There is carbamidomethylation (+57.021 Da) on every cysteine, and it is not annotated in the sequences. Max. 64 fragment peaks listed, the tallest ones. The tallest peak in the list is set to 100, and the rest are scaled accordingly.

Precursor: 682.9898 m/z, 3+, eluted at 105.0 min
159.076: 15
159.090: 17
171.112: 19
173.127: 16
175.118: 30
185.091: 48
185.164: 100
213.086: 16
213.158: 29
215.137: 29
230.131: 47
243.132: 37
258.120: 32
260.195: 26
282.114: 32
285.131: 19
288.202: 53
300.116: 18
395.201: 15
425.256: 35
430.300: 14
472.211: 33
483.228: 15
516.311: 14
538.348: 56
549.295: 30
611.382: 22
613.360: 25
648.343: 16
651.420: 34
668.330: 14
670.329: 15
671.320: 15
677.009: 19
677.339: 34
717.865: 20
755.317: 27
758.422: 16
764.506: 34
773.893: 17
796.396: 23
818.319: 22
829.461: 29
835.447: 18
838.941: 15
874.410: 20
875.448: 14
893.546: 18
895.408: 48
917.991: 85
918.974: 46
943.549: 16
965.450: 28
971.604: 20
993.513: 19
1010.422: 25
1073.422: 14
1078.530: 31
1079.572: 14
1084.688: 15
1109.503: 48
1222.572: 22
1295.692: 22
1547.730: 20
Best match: DPSSDSYSEDAELLLHIR
Confidence: 0.99
Modifications: none
Chemical formula: C87H135N23O34
Monoisotopic mass: 2045.9542 Da
Precursor error: -3.2 ppm
Explained intensity: 23%
Cleavages seen: 10 of 17
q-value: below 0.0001
Measured neutral mass: 2045.948 Da
Peak identities: 175.118 -> y1; 185.091 -> a2; 213.086 -> b2; 288.202 -> y2; 300.116 -> b3; 425.256 -> y3; 538.348 -> y4; 648.343 -> y11++; 651.420 -> y5; 764.506 -> y6; 874.410 -> y15++; 893.546 -> y7; 1295.692 -> y11

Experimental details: Sample organism: Cricetulus griseus. Sample conditions: strain: CHO-K1 (monoclonal antibody producing); material: cells; medium: SFM-II; treatment: 37 °C (no shift). Protease: trypsin. Instrument: Orbitrap Eclipse; fragmentation: HCD.